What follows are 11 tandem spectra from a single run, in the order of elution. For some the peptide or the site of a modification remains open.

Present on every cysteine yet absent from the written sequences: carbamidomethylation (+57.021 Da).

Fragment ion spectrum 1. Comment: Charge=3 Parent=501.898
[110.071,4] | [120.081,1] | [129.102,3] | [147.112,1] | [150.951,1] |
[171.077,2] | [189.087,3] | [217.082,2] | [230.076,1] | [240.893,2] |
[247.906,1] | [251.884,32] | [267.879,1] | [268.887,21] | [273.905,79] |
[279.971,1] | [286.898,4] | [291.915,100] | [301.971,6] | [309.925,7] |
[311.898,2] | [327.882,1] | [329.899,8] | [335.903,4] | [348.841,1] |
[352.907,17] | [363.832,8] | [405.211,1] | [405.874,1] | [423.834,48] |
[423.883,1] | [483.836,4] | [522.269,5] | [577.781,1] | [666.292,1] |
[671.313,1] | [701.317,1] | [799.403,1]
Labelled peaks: 405.211 = y3 +TER, 671.313 = y5 +EH, 799.403 = y6 +K, 522.269 = y8^2 +PF, 701.317 = y11^2 +DNE, 217.082 = b2 +TD, 577.781 = y9-H2O^2, 189.087 = a2, 110.071 = imm. H, 120.081 = imm. F
Candidate sequences:
- TDNEPFKEHTER as its M+1 isotope (tentative, 55%)
- TDN[+0.9840]EPFKEHTER (doubtful, 20%)
- anything else (doubtful, 25%)
The 1 Da shift has two readings: isotope or deamidation.

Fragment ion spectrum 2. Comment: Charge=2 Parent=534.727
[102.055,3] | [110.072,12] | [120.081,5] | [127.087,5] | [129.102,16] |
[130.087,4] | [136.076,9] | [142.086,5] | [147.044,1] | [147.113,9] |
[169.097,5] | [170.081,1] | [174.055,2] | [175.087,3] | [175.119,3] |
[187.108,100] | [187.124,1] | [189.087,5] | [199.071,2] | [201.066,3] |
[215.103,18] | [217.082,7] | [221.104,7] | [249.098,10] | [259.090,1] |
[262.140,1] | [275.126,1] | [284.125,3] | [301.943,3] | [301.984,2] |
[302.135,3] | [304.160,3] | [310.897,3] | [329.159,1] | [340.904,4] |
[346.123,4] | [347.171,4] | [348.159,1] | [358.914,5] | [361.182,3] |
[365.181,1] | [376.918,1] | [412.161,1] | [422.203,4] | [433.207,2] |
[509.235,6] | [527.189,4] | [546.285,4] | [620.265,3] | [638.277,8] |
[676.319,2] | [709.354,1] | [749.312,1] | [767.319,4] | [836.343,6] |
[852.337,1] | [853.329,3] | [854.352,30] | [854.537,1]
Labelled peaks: 147.113 = y1 +K, 365.181 = y2 +W[+31.9898], 422.203 = y3 +G, 509.235 = y4 +S, 638.277 = y5 +E, 767.319 = y6 +E, 854.352 = y7 +S, 215.103 = b2 +DV, 302.135 = b3 +S, 129.102 = y1-H2O, 130.087 = y1-NH3, 347.171 = y2-H2O, 620.265 = y5-H2O, 749.312 = y6-H2O, 836.343 = y7-H2O, 284.125 = b3-H2O, 187.108 = a2, 189.087 = internal-SE-CO, 199.071 = internal-SE-H2O, 217.082 = internal-SE, 259.090 = internal-EE, 346.123 = internal-SEE, 102.055 = imm. E
Candidate sequences:
- DVSEESGW[+31.9898]K (fairly confident, 90%)
Theoretical neutral mass: 1067.4407 Da | Cleavages seen: 7 of 8 | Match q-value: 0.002

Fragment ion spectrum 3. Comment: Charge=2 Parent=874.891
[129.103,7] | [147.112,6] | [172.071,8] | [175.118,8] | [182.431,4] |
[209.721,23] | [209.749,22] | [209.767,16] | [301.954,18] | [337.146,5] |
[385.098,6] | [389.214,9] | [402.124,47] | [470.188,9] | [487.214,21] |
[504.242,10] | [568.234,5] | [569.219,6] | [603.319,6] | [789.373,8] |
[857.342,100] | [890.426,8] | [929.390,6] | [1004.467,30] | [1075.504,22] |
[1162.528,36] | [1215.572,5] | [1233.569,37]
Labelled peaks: 175.118 = y1 +R, 389.214 = y3 +VD, 504.242 = y4 +D, 603.319 = y5 +V, 789.373 = y7 +GE, 890.426 = y8 +T, 1004.467 = y9 +N, 1075.504 = y10 +A, 1162.528 = y11 +S, 1233.569 = y12 +A, 172.071 = b2 +NG, 402.124 = b4 +DD, 487.214 = y4-NH3, 1215.572 = y12-H2O, 385.098 = b4-NH3, 568.234 = b6-H2O, 569.219 = b6-NH3
Candidate sequences:
- NGDDIASANTGEVDVDR as its M+1 isotope (tentative, 50%)
- NGDDLASANTGEVDVDR as its M+1 isotope (tentative, 50%)
Leucine and isoleucine cannot be told apart here.

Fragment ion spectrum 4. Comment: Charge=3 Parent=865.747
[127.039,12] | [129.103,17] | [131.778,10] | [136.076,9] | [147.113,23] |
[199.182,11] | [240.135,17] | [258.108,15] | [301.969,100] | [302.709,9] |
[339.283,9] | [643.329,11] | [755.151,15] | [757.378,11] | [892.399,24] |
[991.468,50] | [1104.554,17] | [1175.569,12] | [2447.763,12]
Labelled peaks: 147.113 = y1 +K, 892.399 = y8, 991.468 = y9 +V, 1104.554 = y10 +I, 757.378 = b6, 129.103 = y1-H2O, 240.135 = b2-H2O, 258.108 = internal-EQ
Candidate sequences:
- KEEQIEIM[+15.9949]SEGEAIVDDGSNKEK as its M+1 isotope (tentative, 45%)
- KEEQIELM[+15.9949]SEGEAIVDDGSNKEK as its M+1 isotope (tentative, 45%)
Leucine and isoleucine cannot be told apart here.

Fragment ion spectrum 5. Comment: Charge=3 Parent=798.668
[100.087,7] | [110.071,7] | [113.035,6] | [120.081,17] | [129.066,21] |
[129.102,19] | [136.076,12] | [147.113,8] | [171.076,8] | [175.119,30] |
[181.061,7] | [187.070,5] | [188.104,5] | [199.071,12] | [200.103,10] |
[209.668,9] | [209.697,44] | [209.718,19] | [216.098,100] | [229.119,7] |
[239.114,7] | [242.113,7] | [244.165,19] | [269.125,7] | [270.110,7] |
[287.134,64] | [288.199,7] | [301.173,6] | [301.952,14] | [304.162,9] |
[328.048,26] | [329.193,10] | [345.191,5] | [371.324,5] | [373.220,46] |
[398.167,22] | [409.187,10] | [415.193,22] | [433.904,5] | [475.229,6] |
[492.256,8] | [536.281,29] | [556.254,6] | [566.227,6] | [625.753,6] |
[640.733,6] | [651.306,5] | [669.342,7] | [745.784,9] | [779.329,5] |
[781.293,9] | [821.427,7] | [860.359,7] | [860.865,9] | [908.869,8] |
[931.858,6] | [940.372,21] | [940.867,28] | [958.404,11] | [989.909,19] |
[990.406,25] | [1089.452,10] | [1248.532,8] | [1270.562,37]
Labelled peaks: 175.119 = y1 +R, 409.187 = y3 +SM[+15.9949], 556.254 = y4 +F, 669.342 = y5 +L, 860.359 = y14^2, 940.372 = y15^2 +C, 989.909 = y16^2 +V, 1089.452 = y18^2 +AQ, 216.098 = b2 +TN, 287.134 = b3 +A, 415.193 = b4 +Q, 492.256 = y4-CH4SO, 931.858 = y15-NH3^2, 199.071 = b2-NH3, 269.125 = b3-H2O, 270.110 = b3-NH3, 398.167 = b4-NH3, 188.104 = a2, 200.103 = internal-AQ, 110.071 = imm. H, 120.081 = imm. F, 136.076 = imm. Y, 860.865 = y14^2 iso1, 940.867 = y15^2 iso1, 990.406 = y16^2 iso1
Candidate sequences:
- TNAQVCYGDHGYDNELFSM[+15.9949]R as its M+1 isotope (leaning, 65%)
- TNAQVCYGDHGYDN[+0.9840]ELFSM[+15.9949]R (doubtful, 25%)
- anything else (doubtful, 10%)
The 1 Da shift has two readings: isotope or deamidation.

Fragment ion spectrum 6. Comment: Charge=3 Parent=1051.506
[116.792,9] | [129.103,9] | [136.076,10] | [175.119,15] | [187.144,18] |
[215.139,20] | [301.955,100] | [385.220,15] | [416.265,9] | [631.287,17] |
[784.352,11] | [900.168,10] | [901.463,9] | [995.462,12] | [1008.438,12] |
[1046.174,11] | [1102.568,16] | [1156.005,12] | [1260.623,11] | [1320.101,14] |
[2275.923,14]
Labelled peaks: 175.119 = y1 +R, 1102.568 = y10, 1260.623 = y21^2, 385.220 = b3 +RLD, 631.287 = b5 +MD, 1008.438 = b8 +YVD, 136.076 = imm. Y
Candidate sequences:
- RLDMDYVDVLYCHRPDASTPIEETVR as its M+2 isotope (tentative, 60%)
- anything else (tentative, 40%)

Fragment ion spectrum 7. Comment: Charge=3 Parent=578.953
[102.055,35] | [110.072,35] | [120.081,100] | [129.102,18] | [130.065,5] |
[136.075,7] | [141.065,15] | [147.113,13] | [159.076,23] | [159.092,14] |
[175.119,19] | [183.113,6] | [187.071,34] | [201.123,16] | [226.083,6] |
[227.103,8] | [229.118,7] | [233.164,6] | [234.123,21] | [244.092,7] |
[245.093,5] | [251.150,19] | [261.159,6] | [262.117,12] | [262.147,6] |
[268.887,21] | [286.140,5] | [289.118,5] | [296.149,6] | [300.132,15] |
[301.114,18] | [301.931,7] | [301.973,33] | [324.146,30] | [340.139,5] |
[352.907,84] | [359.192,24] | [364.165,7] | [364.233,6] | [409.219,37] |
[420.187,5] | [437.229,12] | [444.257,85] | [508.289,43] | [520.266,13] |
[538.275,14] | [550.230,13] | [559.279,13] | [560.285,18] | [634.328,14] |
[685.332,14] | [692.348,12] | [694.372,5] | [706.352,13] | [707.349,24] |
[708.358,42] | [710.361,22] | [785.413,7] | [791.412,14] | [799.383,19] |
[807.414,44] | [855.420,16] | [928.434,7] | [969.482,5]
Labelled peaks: 175.119 = y1 +R, 262.147 = y2 +S, 409.219 = y3 +F, 508.289 = y4 +V, 710.361 = y5 +W[+15.9949], 807.414 = y6 +P, 706.352 = y11^2, 324.146 = b2 +HW, 437.229 = b3 +I, 538.275 = b4 +T, 799.383 = b6 +FN, 928.434 = b7 +E, 692.348 = y5-H2O, 520.266 = b4-H2O, 296.149 = a2, 102.055 = imm. E, 110.072 = imm. H, 120.081 = imm. F, 159.092 = imm. W
Candidate sequences:
- HWITFNEPW[+15.9949]VFSR (leaning, 75%)
- anything else (doubtful, 25%)

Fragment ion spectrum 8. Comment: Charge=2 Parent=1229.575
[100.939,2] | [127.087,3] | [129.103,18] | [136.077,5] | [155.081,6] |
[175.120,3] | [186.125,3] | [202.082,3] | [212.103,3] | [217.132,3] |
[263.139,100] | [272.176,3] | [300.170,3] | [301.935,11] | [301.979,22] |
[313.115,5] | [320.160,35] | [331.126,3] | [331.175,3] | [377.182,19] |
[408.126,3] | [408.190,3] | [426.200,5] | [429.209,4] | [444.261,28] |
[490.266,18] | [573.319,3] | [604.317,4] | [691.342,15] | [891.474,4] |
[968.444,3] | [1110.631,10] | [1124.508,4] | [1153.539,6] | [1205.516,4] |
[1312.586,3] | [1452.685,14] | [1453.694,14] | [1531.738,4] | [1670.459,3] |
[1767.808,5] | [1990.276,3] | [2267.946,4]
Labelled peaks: 263.139 = y2 +PF, 320.160 = y3 +G, 377.182 = y4 +G, 490.266 = y5 +L, 604.317 = y6 +N, 691.342 = y7 +S, 331.126 = b3 +ENS, 1767.808 = b16, 313.115 = b3-H2O, 426.200 = b4-H2O, 127.087 = internal-GP-CO, 155.081 = internal-GP, 202.082 = internal-NS, 212.103 = internal-GGP, 136.077 = imm. Y
Candidate sequences:
- ENSLKPEDYEGGTFTVSNLGGPF (fairly confident, 90%)
Theoretical neutral mass: 2457.1336 Da | Cleavages seen: 7 of 22 | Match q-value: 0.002 | Specificity: one end was not made by the enzyme

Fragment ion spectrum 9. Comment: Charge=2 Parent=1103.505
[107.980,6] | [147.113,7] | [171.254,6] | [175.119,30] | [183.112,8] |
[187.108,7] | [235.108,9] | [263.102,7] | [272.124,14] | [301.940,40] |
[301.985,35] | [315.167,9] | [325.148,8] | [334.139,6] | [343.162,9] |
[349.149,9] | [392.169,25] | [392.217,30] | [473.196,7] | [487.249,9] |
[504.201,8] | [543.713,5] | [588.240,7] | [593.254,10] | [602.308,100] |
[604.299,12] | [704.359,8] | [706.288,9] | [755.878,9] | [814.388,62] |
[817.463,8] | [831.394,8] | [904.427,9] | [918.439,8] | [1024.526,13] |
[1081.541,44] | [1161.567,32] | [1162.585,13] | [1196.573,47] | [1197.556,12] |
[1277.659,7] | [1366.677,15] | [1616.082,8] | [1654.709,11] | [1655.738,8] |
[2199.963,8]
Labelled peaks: 175.119 = y1 +R, 392.169 = y3 +GC, 602.308 = y5 +PL, 814.388 = y7 +PD, 1024.526 = y9 +PL, 1081.541 = y10 +G, 1196.573 = y11 +D, 1366.677 = y13 +GI, 272.124 = b3 +DVG, 343.162 = b4 +A, 593.254 = b6 +SY, 325.148 = b4-H2O, 706.288 = b7-H2O, 187.108 = a2, 315.167 = a4
Candidate sequences:
- DVGASYMDGIDGPLPDPLGCR as its M+1 isotope (confident, 99%)
Theoretical neutral mass: 2203.9878 Da | Cleavages seen: 11 of 20 | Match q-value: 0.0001

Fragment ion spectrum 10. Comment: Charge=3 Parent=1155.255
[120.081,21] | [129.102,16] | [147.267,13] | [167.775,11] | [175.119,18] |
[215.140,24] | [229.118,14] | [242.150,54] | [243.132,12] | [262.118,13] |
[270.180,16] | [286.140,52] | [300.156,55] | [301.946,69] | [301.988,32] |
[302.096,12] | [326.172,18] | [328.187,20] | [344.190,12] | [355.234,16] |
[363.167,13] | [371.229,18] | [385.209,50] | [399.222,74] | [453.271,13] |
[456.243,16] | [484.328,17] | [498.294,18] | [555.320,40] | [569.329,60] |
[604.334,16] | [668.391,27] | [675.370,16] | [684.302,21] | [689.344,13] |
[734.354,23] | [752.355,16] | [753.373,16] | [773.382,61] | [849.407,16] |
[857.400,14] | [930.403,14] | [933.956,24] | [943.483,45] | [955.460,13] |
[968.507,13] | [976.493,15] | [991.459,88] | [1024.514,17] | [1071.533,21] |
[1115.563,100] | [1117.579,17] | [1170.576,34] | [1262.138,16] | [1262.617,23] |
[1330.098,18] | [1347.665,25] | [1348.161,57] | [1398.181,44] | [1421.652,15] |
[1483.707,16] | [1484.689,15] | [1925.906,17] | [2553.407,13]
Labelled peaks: 604.334 = y6, 675.370 = y7 +A, 1347.665 = y28^2, 1398.181 = y29^2 +T, 300.156 = b3 +IGE, 399.222 = b4 +V, 498.294 = b5 +V, 569.329 = b6 +A, 668.391 = b7 +V, 129.102 = y1-H2O, 371.229 = a4, 1348.161 = y28^2 iso1
Candidate sequences:
- IGEVVAVTGDGTNDAPALHEADIGLAMGIAGTEVAK as its M+1 isotope (tentative, 60%)
- anything else (tentative, 40%)

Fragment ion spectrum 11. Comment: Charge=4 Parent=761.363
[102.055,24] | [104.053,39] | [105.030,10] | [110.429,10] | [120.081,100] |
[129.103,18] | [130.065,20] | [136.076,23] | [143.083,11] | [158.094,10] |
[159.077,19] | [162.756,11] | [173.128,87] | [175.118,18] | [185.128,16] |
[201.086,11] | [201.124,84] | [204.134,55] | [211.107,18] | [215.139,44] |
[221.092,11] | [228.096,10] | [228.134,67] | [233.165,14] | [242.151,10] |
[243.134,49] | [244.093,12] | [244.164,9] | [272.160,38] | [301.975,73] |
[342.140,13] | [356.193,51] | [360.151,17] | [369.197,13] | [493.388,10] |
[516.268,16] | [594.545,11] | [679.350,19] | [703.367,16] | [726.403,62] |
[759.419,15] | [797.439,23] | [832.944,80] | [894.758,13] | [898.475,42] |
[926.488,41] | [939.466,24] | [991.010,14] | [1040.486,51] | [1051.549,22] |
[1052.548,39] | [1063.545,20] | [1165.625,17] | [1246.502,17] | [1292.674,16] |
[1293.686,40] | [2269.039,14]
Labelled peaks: 175.118 = y1 +R, 369.197 = y3 +GH, 516.268 = y4 +F, 726.403 = y6 +PL, 797.439 = y7 +A, 926.488 = y8 +E, 1063.545 = y9 +H, 759.419 = y13^2, 832.944 = y14^2 +F, 898.475 = y15^2 +M, 991.010 = y17^2 +NA, 894.758 = y23^3, 159.077 = b2 +AS, 360.151 = b4 +SN, 1246.502 = b12, 158.094 = y1-NH3, 228.096 = b3-H2O, 342.140 = b4-H2O, 102.055 = imm. E, 104.053 = imm. M, 120.081 = imm. F
Candidate sequences:
- ASSNPMTNEENAMFLDILHEAPLFGHR as its M+1 isotope (confident, 98%)
Theoretical neutral mass: 3040.4171 Da | Cleavages seen: 13 of 26 | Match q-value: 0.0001

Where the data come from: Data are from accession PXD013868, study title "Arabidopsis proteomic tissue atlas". The origin of the sample is Arabidopsis thaliana. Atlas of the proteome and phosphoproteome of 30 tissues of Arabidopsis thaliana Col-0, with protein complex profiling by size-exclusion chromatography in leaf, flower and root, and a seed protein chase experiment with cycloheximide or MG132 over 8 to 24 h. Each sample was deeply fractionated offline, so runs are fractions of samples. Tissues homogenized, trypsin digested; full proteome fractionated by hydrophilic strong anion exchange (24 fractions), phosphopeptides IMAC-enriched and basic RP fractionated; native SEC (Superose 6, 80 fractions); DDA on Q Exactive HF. Recorded for this sample: strain: Columbia-0; genotype: wild type. Proteins were subjected to digestion with trypsin. Instrument used: Q Exactive HF. Fragmentation used: HCD.